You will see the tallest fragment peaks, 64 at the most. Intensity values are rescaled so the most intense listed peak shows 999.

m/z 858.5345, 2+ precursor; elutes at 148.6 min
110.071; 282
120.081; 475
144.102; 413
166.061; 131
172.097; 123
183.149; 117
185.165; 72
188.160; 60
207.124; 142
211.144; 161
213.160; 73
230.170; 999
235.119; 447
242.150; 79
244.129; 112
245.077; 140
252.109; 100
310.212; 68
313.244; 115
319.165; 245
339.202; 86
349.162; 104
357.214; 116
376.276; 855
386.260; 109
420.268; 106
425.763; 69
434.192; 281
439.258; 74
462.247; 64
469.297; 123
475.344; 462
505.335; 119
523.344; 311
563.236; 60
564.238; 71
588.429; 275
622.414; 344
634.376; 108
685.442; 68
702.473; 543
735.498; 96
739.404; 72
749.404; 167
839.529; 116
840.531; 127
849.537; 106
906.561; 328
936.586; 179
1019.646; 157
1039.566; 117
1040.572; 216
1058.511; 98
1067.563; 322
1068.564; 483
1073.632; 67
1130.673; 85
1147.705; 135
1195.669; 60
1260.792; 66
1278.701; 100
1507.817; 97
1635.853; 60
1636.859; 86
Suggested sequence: VISGVLQLGNIVFK(+229.16) (very strong)
PTMs: a TMT 6/10/11-plex tag on K14; Molecular formula: C78[13C]4H139N18[15N]O20; Monoisotopic mass: 1715.0548 Da; Precursor error: -0.2 ppm; Intensity explained: 38%; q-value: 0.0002; Source protein: Myosin-9 (MYH9, A0ABI7YXZ1); Protein's organism: Felis catus; Measured neutral mass: 1715.054 Da
Peak identities: 120.081 is imm(F), 185.165 is a2, 213.160 is b2, 230.170 is cleaved tag, 244.129 is int. SGV, 339.202 is b4-H2O, 357.214 is b4, 376.276 is y1, 505.335 is y2-H2O, 523.344 is y2, 622.414 is y3, 735.498 is y4, 849.537 is y5, 906.561 is y6, 1019.646 is y7, 1130.673 is y8-NH3, 1147.705 is y8, 1260.792 is y9

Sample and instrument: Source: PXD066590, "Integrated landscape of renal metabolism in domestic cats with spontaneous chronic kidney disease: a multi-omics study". The sample comes from Felis catus. Conditions of this sample: material: kidney medulla. Digestion enzyme: trypsin. Spectra were acquired on Orbitrap Fusion Lumos.